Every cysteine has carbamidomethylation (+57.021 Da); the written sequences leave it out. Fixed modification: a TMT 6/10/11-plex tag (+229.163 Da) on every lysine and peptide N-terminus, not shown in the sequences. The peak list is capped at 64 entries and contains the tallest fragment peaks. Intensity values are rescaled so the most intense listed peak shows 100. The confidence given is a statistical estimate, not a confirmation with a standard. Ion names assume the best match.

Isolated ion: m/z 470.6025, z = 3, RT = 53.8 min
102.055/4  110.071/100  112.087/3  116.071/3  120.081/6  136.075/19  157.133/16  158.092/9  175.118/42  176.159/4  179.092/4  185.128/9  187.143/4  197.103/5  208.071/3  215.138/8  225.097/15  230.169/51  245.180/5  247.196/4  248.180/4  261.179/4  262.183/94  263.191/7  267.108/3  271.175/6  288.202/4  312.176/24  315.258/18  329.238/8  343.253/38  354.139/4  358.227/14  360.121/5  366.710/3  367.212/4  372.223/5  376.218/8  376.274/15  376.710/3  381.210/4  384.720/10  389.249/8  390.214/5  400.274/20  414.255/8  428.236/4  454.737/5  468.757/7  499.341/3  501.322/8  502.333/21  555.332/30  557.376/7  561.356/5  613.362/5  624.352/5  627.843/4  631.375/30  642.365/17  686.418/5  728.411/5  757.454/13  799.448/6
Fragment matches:
- Imm-E, 102.055
- Imm-H, 110.071
- Imm-R-NH3, 112.087
- y1-NH3, 158.092
- y1, 175.118
- int IT-CO, 187.143
- int SH-CO, 197.103
- int IT, 215.138
- int SH, 225.097
- intact tag, 230.169
- int HE, 267.108
- y2-NH3, 271.175
- y2, 288.202
- a1, 315.258
- b1, 343.253
- int SHE, 354.139
- y3-NH3, 372.223
- b5-H2O++, 381.210
- y6++, 384.720
- y3, 389.249
- b5++, 390.214
- y7++, 428.236
- b6++, 454.737
- y4, 502.333
- b3, 555.332
- y5-H2O, 613.362
- b4-H2O, 624.352
- y5, 631.375
- b4, 642.365
Candidate: IPDSHEITLR
Estimated probability: 0.99
Lower-ranked matches: none close
Elemental formula: C59[13C]4H105N16[15N]O19 | Precursor error: -1.5 ppm | Share of listed intensity explained: 56% | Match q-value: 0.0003 | Protein: WD repeat-containing protein 70 (Wdr70, Q3TWF6) | Organism: Mus musculus | Stretches of unproven order: P2-D3

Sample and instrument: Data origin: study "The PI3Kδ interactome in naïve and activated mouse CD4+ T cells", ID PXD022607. Source organism: Mus musculus. Sample details: material: CD4+ T cell blasts; extract: streptavidin affinity purification; mixed: p110δ-AviTag vs control pull-down, unstimulated vs TCR-stimulated. Protein digestion was performed with trypsin. These are HCD spectra acquired on Q Exactive Plus.